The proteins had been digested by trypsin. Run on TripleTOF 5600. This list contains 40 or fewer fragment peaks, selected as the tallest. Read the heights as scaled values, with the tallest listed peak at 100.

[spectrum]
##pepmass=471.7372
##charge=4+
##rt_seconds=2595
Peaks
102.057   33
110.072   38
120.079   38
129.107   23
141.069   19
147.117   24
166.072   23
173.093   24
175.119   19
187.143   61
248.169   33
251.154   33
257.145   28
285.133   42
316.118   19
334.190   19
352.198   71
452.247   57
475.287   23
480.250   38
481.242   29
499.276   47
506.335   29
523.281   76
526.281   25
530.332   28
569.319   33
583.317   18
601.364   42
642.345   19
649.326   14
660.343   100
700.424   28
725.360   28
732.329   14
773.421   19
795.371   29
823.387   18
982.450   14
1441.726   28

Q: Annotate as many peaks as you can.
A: 110.07 imm. H, 120.08 imm. F, 187.14 a2, 285.13 internal HF, 334.19 b3-H2O, 352.20 b3, 452.25 y4, 480.25 y9++, 499.28 b4, 523.28 y5, 642.35 y6-H2O, 660.34 y6, 725.36 b6, 773.42 y7, 982.45 b9

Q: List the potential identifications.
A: TLHFPEAEGEIHAGFTK
Estimated probability: 0.99
Also possible: none found

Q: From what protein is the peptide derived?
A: Leukocyte elastase inhibitor (serpinb1l3, A0A9Q9VTB4), residues 70 to 86 (shared; other genes: 2).